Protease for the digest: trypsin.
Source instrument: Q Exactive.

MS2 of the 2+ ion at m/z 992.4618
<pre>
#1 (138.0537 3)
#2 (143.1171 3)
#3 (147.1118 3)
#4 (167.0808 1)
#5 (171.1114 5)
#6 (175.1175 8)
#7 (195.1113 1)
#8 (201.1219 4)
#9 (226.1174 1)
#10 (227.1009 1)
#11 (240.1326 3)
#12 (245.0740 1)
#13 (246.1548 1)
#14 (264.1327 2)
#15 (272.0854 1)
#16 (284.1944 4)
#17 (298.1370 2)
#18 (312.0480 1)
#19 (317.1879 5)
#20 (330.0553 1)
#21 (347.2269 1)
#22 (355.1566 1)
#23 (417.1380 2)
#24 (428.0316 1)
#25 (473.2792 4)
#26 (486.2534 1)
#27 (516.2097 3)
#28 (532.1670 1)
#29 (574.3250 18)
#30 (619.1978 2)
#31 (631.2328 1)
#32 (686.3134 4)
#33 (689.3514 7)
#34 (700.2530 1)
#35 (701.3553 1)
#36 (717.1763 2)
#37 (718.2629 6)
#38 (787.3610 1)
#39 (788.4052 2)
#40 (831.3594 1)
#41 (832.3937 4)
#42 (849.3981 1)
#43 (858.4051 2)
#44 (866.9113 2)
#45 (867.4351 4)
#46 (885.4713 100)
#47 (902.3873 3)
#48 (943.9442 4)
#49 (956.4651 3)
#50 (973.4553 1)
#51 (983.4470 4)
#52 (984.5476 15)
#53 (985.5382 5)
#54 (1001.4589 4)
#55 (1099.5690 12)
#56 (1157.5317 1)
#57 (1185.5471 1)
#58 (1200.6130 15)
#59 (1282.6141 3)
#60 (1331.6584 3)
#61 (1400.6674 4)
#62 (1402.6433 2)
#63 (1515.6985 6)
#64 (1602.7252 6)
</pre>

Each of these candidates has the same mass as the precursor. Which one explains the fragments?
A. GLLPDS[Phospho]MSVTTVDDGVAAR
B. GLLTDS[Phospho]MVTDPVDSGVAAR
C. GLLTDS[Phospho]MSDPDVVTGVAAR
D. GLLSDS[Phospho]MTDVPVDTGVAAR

Answer: D
Series b and y, matched ions: 6 for A, 6 for B, 9 for C and 14 for D.

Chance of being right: 98%
Marked peaks:
885.47 y9
574.33 y6
1200.61 y12
984.55 y10
1099.57 y11
175.12 y1
689.35 y7
1515.70 y15-98
1602.73 y16-98
171.11 b2
317.19 y3
1001.46 b10-98
473.28 y5
686.31 b7-98
201.12 int LS
284.19 b3
983.45 precursor-18^2
1400.67 y14-98
143.12 a2
902.39 b9-98
1331.66 y13
858.41 y17-98^2
787.36 b8-98
246.15 y2
486.25 b5